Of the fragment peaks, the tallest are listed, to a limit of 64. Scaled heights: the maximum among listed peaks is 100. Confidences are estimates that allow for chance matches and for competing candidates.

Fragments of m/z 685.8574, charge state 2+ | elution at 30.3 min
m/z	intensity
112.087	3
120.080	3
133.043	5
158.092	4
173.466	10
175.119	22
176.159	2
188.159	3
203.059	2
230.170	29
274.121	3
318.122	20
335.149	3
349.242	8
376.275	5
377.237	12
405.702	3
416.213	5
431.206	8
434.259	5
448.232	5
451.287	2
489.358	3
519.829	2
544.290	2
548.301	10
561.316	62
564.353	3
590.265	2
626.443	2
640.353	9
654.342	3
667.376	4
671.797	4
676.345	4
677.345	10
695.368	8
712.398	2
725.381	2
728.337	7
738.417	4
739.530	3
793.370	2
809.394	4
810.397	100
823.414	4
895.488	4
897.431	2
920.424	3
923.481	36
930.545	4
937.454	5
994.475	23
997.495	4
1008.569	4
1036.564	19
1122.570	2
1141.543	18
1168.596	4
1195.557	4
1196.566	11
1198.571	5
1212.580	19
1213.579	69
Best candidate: [TMT6plex]-FGNFDILC[Carbamidomethyl]R, confident
PTMs: a TMT 6/10/11-plex tag on the N-terminus and carbamidomethylation on C8
Elemental formula: C59[13C]4H96N15[15N]O16S
Share of listed intensity explained: 66%
Bond coverage: 8 of 8
Protein: Export control protein CHS7-like protein (CTHT_0002810, G0RZF8)
Position in protein: 6-14
Protein's organism: Chaetomium thermophilum
Matched peaks: 810.397 [b5], 561.316 [y4], 923.481 [b6], 230.170 [whole tag], 994.475 [y8], 175.119 [y1], 318.122 [y2-NH3], 1036.564 [b7], 377.237 [b1], 548.301 [b3], 677.345 [precursor-NH3²⁺], 695.368 [b4], 431.206 [y3-NH3], 349.242 [a1], 434.259 [b2], 133.043 [C(cam) immonium], 937.454 [y7], 448.232 [y3], 823.414 [y6], 676.345 [y5], 895.488 [a6], 667.376 [a4], 158.092 [y1-NH3], 1008.569 [a7], 335.149 [y2], 920.424 [y7-NH3], 120.080 [F immonium], 112.087 [R-NH3 immonium], 274.121 [internal LC[Carbamidomethyl]], 544.290 [y4-NH3], 793.370 [b5-NH3]

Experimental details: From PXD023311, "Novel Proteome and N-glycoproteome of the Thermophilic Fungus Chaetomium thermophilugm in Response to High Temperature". The biological source of the sample is Thermochaetoides thermophila. Recorded for this sample: strain: CGMCC 3.17990; material: mycelium; medium: CCM medium; time: 3 days growth; temperature: 30, 50 and 55 °C mixed in one TMT set; fraction: 3. The protease here was trypsin. Run on Q Exactive Plus, fragmented with HCD.